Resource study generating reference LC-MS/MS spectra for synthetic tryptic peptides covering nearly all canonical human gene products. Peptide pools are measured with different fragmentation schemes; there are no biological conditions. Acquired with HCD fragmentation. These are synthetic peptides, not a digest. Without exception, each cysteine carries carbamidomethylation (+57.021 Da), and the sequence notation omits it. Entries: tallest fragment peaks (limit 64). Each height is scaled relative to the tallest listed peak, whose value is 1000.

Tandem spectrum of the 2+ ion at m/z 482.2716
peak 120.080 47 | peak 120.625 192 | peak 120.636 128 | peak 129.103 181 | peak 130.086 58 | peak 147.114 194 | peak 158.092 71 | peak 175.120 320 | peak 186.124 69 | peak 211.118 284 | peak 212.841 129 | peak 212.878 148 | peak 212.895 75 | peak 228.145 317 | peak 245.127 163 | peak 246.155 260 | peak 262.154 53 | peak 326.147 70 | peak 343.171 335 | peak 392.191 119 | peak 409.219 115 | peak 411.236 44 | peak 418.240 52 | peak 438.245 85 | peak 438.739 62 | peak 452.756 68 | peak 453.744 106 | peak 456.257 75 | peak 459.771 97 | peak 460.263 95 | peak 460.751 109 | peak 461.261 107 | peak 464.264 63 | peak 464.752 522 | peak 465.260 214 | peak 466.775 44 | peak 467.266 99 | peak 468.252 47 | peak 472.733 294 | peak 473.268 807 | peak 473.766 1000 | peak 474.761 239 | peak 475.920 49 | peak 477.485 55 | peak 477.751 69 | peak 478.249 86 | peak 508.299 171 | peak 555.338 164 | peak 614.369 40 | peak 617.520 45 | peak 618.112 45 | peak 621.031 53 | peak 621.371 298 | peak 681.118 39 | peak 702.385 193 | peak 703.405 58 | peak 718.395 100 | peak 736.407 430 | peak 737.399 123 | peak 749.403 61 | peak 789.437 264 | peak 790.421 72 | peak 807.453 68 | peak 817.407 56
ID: ARDIVFSR 99%
Error: -1.2 ppm
Intensity explained: 51%
Backbone bonds with an ion: 6 of 7
Observed mass: 962.529 Da
Ions assigned: 120.080: immonium F, 158.092: y1-NH3, 175.120: y1, 211.118: b2-NH3, 228.145: b2, 245.127: y2-NH3, 262.154: y2, 326.147: b3-NH3, 343.171: b3, 392.191: y3-NH3, 409.219: y3, 438.245: b4-H2O, 456.257: b4, 473.268: precursor-H2O 2+, 473.766: precursor-NH3 2+, 621.371: y5, 702.385: b6, 718.395: y6-H2O, 736.407: y6, 789.437: b7